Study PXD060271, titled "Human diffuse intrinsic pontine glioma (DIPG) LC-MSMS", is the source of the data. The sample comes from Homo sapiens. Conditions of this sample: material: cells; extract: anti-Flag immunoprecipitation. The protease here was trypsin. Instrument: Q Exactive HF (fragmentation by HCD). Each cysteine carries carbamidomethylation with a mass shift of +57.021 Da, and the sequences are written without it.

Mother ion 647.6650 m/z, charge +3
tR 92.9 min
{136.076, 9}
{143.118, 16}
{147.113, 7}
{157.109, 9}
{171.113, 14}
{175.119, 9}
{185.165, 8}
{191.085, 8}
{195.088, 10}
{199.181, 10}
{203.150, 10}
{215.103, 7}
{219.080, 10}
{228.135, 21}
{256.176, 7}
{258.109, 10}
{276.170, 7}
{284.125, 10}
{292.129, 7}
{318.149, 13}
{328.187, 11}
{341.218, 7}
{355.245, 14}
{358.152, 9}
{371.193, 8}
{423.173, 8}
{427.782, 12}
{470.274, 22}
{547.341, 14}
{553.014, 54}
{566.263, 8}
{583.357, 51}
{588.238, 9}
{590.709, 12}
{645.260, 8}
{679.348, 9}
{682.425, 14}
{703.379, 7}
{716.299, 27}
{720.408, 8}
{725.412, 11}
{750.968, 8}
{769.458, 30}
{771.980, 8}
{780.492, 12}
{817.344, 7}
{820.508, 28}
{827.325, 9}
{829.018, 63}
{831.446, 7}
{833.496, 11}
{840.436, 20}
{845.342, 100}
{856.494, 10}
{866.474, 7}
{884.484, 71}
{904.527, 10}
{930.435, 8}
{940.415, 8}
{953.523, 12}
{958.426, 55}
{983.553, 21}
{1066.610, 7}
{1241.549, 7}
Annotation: none
Call: none found
Precursor neutral mass: 1939.973 Da